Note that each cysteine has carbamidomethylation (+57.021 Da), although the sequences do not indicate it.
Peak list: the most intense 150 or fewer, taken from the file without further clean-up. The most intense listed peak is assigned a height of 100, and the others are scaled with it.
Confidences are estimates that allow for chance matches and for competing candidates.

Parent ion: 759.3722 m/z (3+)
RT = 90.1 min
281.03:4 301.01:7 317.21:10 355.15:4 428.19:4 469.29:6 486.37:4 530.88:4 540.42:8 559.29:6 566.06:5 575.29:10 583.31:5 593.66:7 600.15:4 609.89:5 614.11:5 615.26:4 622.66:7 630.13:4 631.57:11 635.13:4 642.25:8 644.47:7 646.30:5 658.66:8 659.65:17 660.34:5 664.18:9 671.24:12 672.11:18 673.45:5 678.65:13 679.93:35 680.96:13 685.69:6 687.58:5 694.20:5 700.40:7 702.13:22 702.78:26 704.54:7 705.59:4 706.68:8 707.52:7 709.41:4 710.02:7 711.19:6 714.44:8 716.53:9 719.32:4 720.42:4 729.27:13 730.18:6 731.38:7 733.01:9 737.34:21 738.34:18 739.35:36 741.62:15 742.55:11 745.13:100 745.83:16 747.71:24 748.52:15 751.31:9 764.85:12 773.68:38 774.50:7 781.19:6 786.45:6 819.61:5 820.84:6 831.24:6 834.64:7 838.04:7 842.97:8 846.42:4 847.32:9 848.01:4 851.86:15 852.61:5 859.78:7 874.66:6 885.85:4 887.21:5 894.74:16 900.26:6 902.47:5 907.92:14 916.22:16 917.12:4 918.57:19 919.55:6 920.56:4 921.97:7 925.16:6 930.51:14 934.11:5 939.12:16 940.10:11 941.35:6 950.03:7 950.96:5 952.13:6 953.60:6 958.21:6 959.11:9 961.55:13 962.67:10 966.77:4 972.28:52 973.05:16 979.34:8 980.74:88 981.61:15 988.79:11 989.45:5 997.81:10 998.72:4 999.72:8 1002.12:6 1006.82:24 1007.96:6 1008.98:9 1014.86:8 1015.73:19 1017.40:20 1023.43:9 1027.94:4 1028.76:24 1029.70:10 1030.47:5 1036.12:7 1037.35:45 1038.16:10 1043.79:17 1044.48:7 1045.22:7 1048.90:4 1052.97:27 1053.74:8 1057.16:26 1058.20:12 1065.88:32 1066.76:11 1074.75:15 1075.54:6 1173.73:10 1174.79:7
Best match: [Carbamyl]-EAGVSEDTRVRDLTEEELGK
Chance of being right: 0.80
Next best: nothing close
Ions assigned: 317.21 (y3+), 575.29 (y5+), 918.57 (y8+), 773.68 (y13++), 939.12 (y16++), 988.79 (y17++), 1017.40 (y18++), 731.38 (b7+), 679.93 (b12++), 916.22 (b16++), 980.74 (b17++), 1037.35 (b18++), 1065.88 (b19++), 919.55 (y8+ M+1)

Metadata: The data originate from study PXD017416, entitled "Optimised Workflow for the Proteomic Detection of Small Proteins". The sample originates from Bacillus subtilis subsp. subtilis str. 168. Experimental condition: strain: 168 trp+; material: cells; extract: Lys-C digest; method: LTQ Orbitrap Elite, CID. Precursors were fragmented using CID. Expect fragment mass errors of up to 0.5 m/z.